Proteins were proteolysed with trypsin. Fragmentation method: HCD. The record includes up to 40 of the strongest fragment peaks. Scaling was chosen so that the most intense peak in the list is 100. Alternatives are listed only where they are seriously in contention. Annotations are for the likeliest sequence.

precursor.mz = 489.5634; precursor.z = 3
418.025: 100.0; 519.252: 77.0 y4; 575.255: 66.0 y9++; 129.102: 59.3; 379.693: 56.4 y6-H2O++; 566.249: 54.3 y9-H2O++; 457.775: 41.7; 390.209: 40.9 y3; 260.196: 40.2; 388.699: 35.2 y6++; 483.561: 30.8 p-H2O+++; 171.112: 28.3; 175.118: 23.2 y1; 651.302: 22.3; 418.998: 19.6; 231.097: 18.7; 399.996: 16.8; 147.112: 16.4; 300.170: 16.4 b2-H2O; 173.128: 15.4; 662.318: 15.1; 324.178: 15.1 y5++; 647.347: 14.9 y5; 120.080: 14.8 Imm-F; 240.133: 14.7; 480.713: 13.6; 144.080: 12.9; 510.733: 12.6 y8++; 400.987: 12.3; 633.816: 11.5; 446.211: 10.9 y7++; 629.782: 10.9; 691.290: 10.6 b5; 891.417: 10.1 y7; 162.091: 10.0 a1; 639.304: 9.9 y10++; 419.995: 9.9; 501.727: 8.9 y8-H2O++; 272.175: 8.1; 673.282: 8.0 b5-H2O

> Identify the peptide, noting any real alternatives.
{"(+42.01)-FKEEDEKESQR": "good"}